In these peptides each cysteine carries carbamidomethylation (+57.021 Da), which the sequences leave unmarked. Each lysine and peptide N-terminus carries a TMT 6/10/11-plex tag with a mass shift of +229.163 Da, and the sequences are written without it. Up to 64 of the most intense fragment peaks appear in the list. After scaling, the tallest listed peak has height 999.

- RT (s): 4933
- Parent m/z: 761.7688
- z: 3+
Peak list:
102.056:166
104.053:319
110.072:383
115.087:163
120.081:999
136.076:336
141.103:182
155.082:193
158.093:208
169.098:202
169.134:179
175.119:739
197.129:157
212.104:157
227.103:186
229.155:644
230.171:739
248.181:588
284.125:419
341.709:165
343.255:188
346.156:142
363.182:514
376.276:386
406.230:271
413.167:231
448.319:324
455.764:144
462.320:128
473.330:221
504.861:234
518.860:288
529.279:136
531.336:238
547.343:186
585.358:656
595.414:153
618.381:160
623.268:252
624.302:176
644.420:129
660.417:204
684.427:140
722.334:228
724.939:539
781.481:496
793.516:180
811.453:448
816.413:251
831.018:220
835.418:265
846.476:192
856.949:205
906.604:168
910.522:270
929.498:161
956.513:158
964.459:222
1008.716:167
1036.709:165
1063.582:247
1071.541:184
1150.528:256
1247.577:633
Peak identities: 102.06: Imm-E, 104.05: Imm-M, 158.09: y1-NH3, 175.12: y1, 230.17: cleaved tag, 284.13: PGE internal, 343.26: b1, 346.16: y3-NH3, 363.18: y3, 413.17: PGEE internal, 462.32: b6^2, 518.86: b7^2, 595.41: b3-NH3, 623.27: y5, 660.42: b10^2, 722.33: y6, 724.94: b11^2, 781.48: b12^2, 793.52: b5-NH3, 831.02: b13^2, 835.42: y7, 906.60: b6-NH3, 964.46: y8, 1008.72: a7, 1036.71: b7, 1150.53: y10, 1247.58: y11
Top hit: LLRPTLLPGEELVMEGMR
Match confidence: 0.99
Lower-ranked matches: -
Calculated monoisotopic mass: 2282.2693 Da | Share of listed intensity explained: 45% | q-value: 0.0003 | Observed mass: 2282.285 Da | Order taken from the database: L2-L6, G9-E10, M14-E15, G16-M17

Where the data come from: The sample is from Oreochromis niloticus niloticus. Recorded for this sample: fraction: 5. Peptides were generated by digestion with trypsin. The measurements used Q Exactive as the mass spectrometer and HCD for fragmentation.